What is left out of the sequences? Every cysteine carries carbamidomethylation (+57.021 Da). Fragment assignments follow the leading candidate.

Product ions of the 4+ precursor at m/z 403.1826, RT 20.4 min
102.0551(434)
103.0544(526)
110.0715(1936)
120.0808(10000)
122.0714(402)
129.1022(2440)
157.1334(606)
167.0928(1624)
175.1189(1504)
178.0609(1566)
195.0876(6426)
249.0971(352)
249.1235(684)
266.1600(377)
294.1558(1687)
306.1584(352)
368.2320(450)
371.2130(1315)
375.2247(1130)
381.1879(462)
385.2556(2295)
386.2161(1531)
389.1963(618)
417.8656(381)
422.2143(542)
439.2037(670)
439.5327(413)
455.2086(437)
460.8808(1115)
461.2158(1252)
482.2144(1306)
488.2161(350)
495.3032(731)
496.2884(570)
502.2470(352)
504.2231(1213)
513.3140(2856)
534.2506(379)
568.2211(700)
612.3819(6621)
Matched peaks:
* 102.0551 = imm. E
* 110.0715 = imm. H
* 120.0808 = imm. F
* 175.1189 = y1
* 249.1235 = a2
* 306.1584 = y2
* 389.1963 = y3-CH4SO
* 488.2161 = y11^3+
* 504.2231 = y4-CH4SO
* 534.2506 = y8^2+
* 568.2211 = y4
Sequence: FEEHKNEKDM(+15.99)MR
Certainty: moderate, 80%
Other candidates: FEEHKNEKDMM(+15.99)R, very weak, 10%
Same sequence; the site is what is uncertain.
Protein's organism: Mus musculus; Precursor neutral mass: 1608.701 Da

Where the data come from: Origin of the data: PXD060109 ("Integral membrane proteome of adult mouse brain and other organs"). The sample is from Mus musculus. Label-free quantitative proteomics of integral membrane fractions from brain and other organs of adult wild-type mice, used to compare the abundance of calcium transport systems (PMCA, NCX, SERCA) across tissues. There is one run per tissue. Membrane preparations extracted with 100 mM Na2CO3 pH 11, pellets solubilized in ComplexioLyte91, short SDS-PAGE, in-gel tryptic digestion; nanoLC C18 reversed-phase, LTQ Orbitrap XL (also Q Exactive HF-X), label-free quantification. Sample details: genotype: wild type; material: heart; extract: integral membrane fraction (carbonate-extracted); time: adult. The peptides come from proteins digested with trypsin.